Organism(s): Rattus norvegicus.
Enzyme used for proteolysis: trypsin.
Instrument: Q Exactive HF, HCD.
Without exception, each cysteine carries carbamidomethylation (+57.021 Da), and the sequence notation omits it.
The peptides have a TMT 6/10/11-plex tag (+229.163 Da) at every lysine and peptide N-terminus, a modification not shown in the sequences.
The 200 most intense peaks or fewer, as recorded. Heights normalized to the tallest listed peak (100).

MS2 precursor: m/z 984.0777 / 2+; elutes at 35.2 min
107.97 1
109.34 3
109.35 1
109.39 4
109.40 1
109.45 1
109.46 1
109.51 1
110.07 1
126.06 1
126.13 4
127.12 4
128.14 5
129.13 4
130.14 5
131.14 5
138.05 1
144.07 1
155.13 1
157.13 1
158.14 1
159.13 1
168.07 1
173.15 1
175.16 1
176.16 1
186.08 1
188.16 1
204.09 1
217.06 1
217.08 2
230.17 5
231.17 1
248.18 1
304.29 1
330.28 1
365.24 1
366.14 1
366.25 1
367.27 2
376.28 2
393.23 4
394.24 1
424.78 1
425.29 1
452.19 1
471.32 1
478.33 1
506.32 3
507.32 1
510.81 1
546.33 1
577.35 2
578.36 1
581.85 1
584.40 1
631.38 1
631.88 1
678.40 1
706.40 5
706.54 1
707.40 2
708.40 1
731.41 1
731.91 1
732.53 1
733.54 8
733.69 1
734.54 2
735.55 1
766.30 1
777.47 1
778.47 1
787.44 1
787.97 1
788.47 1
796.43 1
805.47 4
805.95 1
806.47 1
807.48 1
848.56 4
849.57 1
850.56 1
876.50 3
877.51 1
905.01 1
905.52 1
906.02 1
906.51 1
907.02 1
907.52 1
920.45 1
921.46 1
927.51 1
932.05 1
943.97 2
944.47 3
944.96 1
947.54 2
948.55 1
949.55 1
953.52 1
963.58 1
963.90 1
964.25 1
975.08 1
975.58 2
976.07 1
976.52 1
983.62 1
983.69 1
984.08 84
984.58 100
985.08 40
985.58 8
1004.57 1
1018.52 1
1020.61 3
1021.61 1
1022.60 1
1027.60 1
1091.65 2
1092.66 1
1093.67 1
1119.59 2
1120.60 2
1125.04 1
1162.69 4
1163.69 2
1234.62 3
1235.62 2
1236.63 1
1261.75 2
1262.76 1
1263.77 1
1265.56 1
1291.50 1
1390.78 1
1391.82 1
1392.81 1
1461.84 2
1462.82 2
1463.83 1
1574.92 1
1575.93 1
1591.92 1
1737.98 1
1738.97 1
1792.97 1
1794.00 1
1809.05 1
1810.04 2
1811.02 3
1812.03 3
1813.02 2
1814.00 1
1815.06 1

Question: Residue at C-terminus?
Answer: K (lysine).

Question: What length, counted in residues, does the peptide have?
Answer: The peptide has 12 residues.

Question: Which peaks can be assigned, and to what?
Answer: tag reporter (126.13), tag reporter (127.12), tag reporter (128.14), tag reporter (129.13), tag reporter (130.14), tag reporter (131.14), intact tag (230.17), intact tag isotope (231.17), a1 (365.24), a1 isotope (366.25), y1 (376.28), b1 (393.23), b1 isotope (394.24), a2 (478.33), b2 (506.32), b2 isotope (507.32), y6++ (546.33), b3 (577.35), y7++ (581.85), y8++ (631.38), a4 (678.40), b4 (706.40), b4 isotope (707.40), b4 2nd isotope (708.40), y10++ (731.41), y10++ isotope (731.91), y2 (733.54), y2 isotope (734.54), a5 (777.47), a5 isotope (778.47), y11++ (787.97), y11++ isotope (788.47), b11++ (796.43), b5 (805.47), b5 isotope (806.47), b5 2nd isotope (807.48), y3 (848.56), y3 isotope (849.57), b6 (876.50), b6 isotope (877.51), b7 (947.54), b7 isotope (948.55), b7 2nd isotope (949.55), y4 (963.58), prec-H2O++ (975.08), prec-H2O++ isotope (975.58), prec-H2O++ 2nd isotope (976.07), prec++ (984.08), prec++ isotope (984.58), prec++ 2nd isotope (985.08), prec++ 3rd isotope (985.58), b8 (1004.57), y5 (1020.61), y5 isotope (1021.61), y5 2nd isotope (1022.60), y6 (1091.65), y6 isotope (1092.66), y6 2nd isotope (1093.67), b9 (1119.59), y7 (1162.69), y7 isotope (1163.69), b10 (1234.62), b10 isotope (1235.62), b10 2nd isotope (1236.63), y8 (1261.75), y8 isotope (1262.76), y8 2nd isotope (1263.77), y9 (1390.78), y10 (1461.84), y11 (1574.92), y11 isotope (1575.93)

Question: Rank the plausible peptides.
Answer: YLAEVAAGDDKK - high, 99%

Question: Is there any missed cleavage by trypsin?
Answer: Yes: after K11 (1 in all).

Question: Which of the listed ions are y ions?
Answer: y1, y2, y3, y4, y5, y6, y7, y8, y9, y10 and y11.

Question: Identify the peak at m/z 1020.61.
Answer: Identity of m/z 1020.61: y5 - the last 5 residues (GDDKK), charge 1+.

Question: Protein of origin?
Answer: 14-3-3 protein zeta/delta (Ywhaz, P63102), residues 128 to 139.